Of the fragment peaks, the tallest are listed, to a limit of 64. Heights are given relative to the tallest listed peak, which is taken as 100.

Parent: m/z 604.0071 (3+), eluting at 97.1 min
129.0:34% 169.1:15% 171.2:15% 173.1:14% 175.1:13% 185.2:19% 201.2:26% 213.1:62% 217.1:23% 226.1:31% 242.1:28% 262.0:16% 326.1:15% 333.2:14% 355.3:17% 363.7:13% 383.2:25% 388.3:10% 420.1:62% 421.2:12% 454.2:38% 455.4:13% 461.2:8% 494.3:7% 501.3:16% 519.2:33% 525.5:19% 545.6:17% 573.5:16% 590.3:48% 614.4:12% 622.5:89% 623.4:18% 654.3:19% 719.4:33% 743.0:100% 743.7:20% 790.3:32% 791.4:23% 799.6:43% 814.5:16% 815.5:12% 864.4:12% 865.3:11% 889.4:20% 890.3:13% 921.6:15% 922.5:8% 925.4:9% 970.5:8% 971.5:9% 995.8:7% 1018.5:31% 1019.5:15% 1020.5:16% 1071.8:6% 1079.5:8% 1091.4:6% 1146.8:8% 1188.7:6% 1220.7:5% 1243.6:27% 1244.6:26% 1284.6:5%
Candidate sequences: {"[Acetyl]-AVIGALPKEVAEAVSASR": "99%"}
Modified residues: acetylation on the N-terminus | Chemical formula: C79H136N22O26 | Theoretical neutral mass: 1808.9996 Da | Precursor mass error: -0.1 ppm | Cleavages seen: 15 of 17
Fragment ions:
y1 175.1
y2 262.0
y3 333.2
y4 420.1
y5 519.2
y6 590.3
y7 719.4
y8 790.3
y9 889.4
y10 1018.5
y12 1243.6
y12^2 622.5
y15^2 743.0
y16^2 799.6
b2 213.1
b3 326.1
b4 383.2
b5 454.2
b9 921.6
b9^2 461.2
b10 1020.5
b12 1220.7
y4 iso1 421.2
b5 iso1 455.4
y9 iso1 890.3
b9 iso1 922.5
y10 iso1 1019.5
y12 iso1 1244.6

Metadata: The sample originates from Xenopus laevis. The sample: material: egg extract; extract: biotinylated H3.3 N-terminal tail peptide pull-down, streptavidin beads. The sample was digested using trypsin. The measurements used Orbitrap Fusion as the mass spectrometer and HCD for fragmentation. Fragment masses are of low resolution, good to about 0.5 m/z.